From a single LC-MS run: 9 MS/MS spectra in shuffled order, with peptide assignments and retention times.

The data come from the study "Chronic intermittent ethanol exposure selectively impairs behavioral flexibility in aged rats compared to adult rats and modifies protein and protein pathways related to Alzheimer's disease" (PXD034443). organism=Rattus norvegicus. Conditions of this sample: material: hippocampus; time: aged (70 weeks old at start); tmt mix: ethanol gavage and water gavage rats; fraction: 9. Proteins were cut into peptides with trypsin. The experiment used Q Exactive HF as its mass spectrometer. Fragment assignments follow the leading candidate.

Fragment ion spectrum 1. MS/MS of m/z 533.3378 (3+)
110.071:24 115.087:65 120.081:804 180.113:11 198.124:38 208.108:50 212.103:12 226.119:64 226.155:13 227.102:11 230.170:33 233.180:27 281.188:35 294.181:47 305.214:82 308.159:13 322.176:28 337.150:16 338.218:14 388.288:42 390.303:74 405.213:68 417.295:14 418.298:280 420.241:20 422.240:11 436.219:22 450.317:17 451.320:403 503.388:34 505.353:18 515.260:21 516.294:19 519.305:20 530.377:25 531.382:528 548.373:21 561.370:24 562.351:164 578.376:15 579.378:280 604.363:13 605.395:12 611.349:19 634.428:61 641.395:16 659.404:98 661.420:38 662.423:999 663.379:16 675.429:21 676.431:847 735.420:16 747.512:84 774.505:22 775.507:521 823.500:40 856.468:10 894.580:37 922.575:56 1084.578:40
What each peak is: y1 +K[TMTpro] = 451.320, y2 +Q = 579.378, y3 +P = 676.431, y4 +F = 823.500, b1 +[TMTpro]-L = 418.298, b2 +I = 531.382, b3 +M = 662.423, b4 +L = 775.507, b5 +F = 922.575, y2-H2O = 561.370, y2-NH3 = 562.351, y3-NH3 = 659.404, a1 = 390.303, a2 = 503.388, a3 = 634.428, a4 = 747.512, a5 = 894.580, internal PQ-CO = 198.124, internal PQ = 226.119, Imm-F = 120.081, tag ion = 305.214
Proposed sequence: [TMTpro]-LIMLFPQK[TMTpro] (confidence 99%)
Eluted at 91.9 min

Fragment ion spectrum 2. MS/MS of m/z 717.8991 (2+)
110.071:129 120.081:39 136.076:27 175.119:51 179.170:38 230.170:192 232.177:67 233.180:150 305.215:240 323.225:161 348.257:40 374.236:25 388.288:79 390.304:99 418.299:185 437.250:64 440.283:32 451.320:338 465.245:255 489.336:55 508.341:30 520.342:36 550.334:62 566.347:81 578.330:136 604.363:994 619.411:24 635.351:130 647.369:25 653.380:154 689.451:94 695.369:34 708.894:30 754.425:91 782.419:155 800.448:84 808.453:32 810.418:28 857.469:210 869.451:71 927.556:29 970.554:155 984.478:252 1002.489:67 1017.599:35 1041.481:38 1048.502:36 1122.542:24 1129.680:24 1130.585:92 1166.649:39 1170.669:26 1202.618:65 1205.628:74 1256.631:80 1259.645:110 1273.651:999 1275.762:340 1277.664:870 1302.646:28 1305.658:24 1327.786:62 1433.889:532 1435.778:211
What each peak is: y1 +K[TMTpro] = 451.320, y2 +D = 566.347, y3 +S = 653.380, y4 +F = 800.448, y5 +G = 857.469, y6 +L = 970.554, b1 +[TMTpro]-C[Carbamidomethyl] = 465.245, b2 +L = 578.330, b3 +G = 635.351, b4 +F = 782.419, b5 +S = 869.451, b6 +D = 984.478, a1 = 437.250, a2 = 550.334, a4 = 754.425, p-H2O++ = 708.894, Imm-F = 120.081, tag ion = 305.215
Proposed sequence: [TMTpro]-C[Carbamidomethyl]LGFSDK[TMTpro] (confidence 99%)
Eluted at 54.4 min

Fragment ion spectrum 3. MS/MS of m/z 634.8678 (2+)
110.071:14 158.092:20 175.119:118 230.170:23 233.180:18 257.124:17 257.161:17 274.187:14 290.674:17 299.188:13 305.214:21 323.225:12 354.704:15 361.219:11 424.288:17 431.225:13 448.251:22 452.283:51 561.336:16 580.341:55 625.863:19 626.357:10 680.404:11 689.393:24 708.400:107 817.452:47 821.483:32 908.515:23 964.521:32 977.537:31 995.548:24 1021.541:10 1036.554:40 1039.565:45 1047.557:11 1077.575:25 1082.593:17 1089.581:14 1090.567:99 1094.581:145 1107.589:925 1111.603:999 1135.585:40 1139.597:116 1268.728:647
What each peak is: y1 +R = 175.119, y2 +V = 274.187, y3 +S = 361.219, y4 +S = 448.251, y5 +I = 561.336, y6 +Q = 689.393, y7 +Q = 817.452, b1 +[TMTpro]-F = 452.283, b2 +Q = 580.341, b3 +Q = 708.400, b4 +I = 821.483, b5 +S = 908.515, b6 +S = 995.548, y1-NH3 = 158.092, y2-NH3 = 257.161, y4-NH3 = 431.225, b6-H2O = 977.537, a1 = 424.288, a3 = 680.404, p-H2O++ = 625.863, p-NH3++ = 626.357, p = 1268.728, tag ion = 305.214
Proposed sequence: [TMTpro]-FQQISSVR (confidence 99%)
Eluted at 47.4 min

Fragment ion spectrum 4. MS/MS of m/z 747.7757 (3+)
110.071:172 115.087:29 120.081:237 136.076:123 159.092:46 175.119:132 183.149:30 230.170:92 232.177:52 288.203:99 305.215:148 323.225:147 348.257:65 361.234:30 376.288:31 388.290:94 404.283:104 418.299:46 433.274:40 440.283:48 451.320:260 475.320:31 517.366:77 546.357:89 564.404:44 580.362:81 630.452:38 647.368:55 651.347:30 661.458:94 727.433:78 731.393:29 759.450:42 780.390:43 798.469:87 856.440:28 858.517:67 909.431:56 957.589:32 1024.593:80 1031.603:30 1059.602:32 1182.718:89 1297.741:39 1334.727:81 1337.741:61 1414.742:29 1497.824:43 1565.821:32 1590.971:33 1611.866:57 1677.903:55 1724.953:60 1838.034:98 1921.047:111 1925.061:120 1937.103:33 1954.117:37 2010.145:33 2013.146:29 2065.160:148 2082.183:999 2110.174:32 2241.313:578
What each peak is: y1 +R = 175.119, y2 +I = 288.203, y5 +FSE = 651.347, y7 +K[TMTpro]V = 1182.718, y8 +D = 1297.741, y10 +AE = 1497.824, y11 +N = 1611.866, y12 +L = 1724.953, y13 +L = 1838.034, b1 +[TMTpro]-V = 404.283, b2 +L = 517.366, b3 +L = 630.452, b7 = 1059.602, b9 +K[TMTpro]V = 1590.971, b12 +FSE = 1954.117, b12-NH3 = 1937.103, a1 = 376.288, a7 = 1031.603, p = 2241.313, Imm-F = 120.081, tag ion = 305.215
Proposed sequence: [TMTpro]-VLLNAEDK[TMTpro]VFSEIR (confidence 99%)
Eluted at 84.0 min

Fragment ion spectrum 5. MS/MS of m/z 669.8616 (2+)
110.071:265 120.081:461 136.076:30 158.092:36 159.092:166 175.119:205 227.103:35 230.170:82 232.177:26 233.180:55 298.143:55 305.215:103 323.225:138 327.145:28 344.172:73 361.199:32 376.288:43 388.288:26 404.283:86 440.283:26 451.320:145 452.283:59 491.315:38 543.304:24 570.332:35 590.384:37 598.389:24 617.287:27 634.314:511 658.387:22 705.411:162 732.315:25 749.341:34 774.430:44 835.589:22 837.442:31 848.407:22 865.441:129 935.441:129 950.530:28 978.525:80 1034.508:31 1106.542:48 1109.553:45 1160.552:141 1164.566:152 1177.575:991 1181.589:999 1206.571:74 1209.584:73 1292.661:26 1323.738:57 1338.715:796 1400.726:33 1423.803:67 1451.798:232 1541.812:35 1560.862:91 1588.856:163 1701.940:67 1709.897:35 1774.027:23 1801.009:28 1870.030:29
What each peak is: y1 +R = 175.119, y2 +W = 361.199, y4 +C[Carbamidomethyl]L = 634.314, y5 +D = 749.341, y6 +V = 848.407, y7 +S = 935.441, b1 +[TMTpro]-V = 404.283, b2 +S = 491.315, b3 +V = 590.384, b4 +D = 705.411, b5 +C[Carbamidomethyl] = 865.441, b6 +L = 978.525, y1-NH3 = 158.092, y2-NH3 = 344.172, y4-NH3 = 617.287, y5-NH3 = 732.315, a1 = 376.288, a5 = 837.442, a6 = 950.530, p = 1338.715, Imm-W = 159.092, tag ion = 305.215
Proposed sequence: [TMTpro]-VSVDC[Carbamidomethyl]LWR (confidence 99%)
Eluted at 70.1 min

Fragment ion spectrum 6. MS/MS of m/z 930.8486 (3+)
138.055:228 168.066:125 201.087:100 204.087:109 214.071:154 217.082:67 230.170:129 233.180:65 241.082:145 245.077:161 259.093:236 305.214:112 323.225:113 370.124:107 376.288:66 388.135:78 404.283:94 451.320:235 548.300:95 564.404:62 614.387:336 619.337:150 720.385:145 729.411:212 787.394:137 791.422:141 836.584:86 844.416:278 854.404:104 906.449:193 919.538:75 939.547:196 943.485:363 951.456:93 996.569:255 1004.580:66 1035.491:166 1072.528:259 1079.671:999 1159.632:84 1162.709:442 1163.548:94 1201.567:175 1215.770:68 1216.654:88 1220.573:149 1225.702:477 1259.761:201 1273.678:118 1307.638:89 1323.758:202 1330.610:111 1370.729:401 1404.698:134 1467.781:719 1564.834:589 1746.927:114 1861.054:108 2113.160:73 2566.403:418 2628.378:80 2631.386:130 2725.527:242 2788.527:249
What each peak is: y1 +K[TMTpro] = 451.320, y2 +Y = 614.387, y3 +D = 729.411, y5 +PI = 939.547, y6 +G = 996.569, y7 +Y = 1159.632, y8 +G = 1216.654, y9 +G = 1273.678, y10 +P = 1370.729, y11 +P = 1467.781, y12 +P = 1564.834, b1 +[TMTpro]-V = 404.283, b2 +K[TMTpro] = 836.584, b4 +QD = 1079.671, b6 +M[Oxidation]P = 1323.758, b5-CH4SO = 1162.709, b6-CH4SO = 1259.761, b15-CH4SO = 2113.160, a1 = 376.288, tag ion = 305.214
Proposed sequence: [TMTpro]-VK[TMTpro]QDM[Oxidation]PPPGGYGPIDYK[TMTpro] (confidence 99%)
Eluted at 56.8 min

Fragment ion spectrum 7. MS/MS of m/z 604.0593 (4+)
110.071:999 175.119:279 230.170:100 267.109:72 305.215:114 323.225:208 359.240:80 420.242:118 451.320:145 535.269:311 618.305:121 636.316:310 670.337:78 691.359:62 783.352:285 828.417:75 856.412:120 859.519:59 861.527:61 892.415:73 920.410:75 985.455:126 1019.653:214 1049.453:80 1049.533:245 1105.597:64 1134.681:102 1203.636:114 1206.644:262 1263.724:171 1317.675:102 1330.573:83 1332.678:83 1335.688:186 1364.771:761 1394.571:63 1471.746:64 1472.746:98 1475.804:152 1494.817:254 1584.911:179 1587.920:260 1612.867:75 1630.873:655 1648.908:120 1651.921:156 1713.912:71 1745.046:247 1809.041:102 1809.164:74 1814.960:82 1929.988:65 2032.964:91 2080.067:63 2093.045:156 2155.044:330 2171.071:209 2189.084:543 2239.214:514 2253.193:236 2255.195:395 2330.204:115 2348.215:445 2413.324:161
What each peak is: y1 +R = 175.119, y3 +AI = 359.240, y6 +VK[TMTpro]E = 1019.653, y7 +D = 1134.681, y8 +E = 1263.724, y9 +T = 1364.771, y11 +HE = 1630.873, b1 +[TMTpro]-D = 420.242, b2 +D = 535.269, b3 +T = 636.316, b4 +M[Oxidation] = 783.352, b5 +H = 920.410, b6 +E = 1049.453, b9 +TED = 1394.571, y10-H2O = 1475.804, y11-H2O = 1612.867, y12-CH4SO = 1713.912, y13-CH4SO = 1814.960, y14-CH4SO = 1929.988, b3-H2O = 618.305, b5-CH4SO = 856.412, b6-CH4SO = 985.455, b9-CH4SO = 1330.573, a5 = 892.415, Imm-H = 110.071, tag ion = 305.215
Proposed sequence: [TMTpro]-DDTM[Oxidation]HETEDVK[TMTpro]EAIR (confidence 99%)
Eluted at 39.3 min

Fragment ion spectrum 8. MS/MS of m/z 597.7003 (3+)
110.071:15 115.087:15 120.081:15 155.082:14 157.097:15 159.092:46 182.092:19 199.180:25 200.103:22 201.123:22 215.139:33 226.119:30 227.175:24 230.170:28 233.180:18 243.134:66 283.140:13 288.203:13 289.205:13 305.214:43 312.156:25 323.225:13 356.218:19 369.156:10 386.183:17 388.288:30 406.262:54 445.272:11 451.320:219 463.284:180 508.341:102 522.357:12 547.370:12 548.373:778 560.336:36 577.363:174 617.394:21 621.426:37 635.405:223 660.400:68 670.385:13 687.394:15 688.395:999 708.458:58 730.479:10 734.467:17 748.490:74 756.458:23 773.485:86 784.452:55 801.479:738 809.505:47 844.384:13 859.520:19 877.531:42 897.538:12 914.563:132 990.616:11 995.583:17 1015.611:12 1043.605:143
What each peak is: y1 +K[TMTpro] = 451.320, y2 +P = 548.373, y3 +S = 635.405, y4 +L = 748.490, y5 +E = 877.531, y6 +L = 990.616, b1 +[TMTpro]-T = 406.262, b2 +G = 463.284, b3 +P = 560.336, b4 +Q = 688.395, b5 +L = 801.479, b6 +L = 914.563, b7 +E = 1043.605, y3-H2O = 617.394, y4-H2O = 730.479, y5-H2O = 859.520, b2-H2O = 445.272, b4-H2O = 670.385, b5-NH3 = 784.452, b6-NH3 = 897.538, a4 = 660.400, a5 = 773.485, a7 = 1015.611, internal GP = 155.082, internal LL-CO = 199.180, internal LS = 201.123, internal LE-CO = 215.139, internal PQ = 226.119, internal LL = 227.175, internal LE = 243.134, internal GPQ = 283.140, internal LLE = 356.218, tag ion = 305.214
Proposed sequence: [TMTpro]-TGPQLLELSPK[TMTpro] (confidence 99%)
Eluted at 74.4 min

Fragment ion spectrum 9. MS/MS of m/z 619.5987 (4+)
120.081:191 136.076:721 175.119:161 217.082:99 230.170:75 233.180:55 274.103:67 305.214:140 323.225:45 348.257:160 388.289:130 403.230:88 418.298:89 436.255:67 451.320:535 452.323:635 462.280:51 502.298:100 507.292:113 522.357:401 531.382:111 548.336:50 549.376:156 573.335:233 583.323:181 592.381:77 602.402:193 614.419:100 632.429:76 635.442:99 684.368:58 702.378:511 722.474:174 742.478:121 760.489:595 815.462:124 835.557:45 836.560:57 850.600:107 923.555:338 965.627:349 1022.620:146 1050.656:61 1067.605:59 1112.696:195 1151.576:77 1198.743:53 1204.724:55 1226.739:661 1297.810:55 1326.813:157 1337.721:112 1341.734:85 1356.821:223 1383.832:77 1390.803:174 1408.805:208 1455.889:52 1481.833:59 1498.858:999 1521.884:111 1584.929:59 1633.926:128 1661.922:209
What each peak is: y1 +R = 175.119, y3 +LD = 403.230, y4 +V = 502.298, y5 +A = 573.335, y6 +E = 702.378, y7 +I = 815.462, b1 +[TMTpro]-L = 418.298, b2 +K[TMTpro] = 850.600, b3 +D = 965.627, b4 +F = 1112.696, b5 +N = 1226.739, y6-H2O = 684.368, b4-NH3++ = 548.336, a5 = 1198.743, Imm-F = 120.081, Imm-Y = 136.076, tag ion = 305.214
Proposed sequence: [TMTpro]-LK[TMTpro]DFNVGDYIEAVLDR (confidence 99%)
Eluted at 98.0 min